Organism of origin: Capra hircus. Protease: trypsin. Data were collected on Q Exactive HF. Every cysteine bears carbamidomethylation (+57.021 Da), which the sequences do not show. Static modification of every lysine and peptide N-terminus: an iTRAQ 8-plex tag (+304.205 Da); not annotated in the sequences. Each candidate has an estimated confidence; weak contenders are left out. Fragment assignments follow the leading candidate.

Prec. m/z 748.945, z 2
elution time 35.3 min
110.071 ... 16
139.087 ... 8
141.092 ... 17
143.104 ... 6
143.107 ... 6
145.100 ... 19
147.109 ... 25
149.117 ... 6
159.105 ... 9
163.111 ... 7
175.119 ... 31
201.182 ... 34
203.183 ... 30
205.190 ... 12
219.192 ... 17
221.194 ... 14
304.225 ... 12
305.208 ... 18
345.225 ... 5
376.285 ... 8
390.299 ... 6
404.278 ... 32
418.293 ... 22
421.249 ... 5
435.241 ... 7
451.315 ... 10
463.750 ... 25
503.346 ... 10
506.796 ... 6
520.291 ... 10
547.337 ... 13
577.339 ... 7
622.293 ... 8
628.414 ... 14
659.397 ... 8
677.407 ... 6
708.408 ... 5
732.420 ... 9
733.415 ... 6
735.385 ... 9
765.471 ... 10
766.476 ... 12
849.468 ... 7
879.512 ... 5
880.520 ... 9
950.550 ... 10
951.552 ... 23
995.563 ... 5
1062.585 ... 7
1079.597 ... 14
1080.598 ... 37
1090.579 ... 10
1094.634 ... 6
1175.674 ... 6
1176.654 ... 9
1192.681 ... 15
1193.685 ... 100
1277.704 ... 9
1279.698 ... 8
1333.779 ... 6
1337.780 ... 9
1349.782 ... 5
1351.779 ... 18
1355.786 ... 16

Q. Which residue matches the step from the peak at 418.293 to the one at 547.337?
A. The step is 129.044; glutamate (E) has residue mass 129.043 and matches it.

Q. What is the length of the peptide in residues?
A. 11 residues.

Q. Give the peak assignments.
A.
ion	m/z
y1 +R	175.119
y3 +VA	345.225
y6 +GLL	628.414
y7 +H	765.471
y8 +N	879.512
y9 +A	950.550
y10 +E	1079.597
b1 +L	418.293
b2 +E	547.337
b4 +AN	732.420
b5++ +H	435.241
b6++ +G	463.750
b7++ +L	520.291
y10-NH3	1062.585
a1	390.299
immonium H	110.071

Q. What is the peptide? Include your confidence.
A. {"LEANHGLLVAR": "confident, 99%"}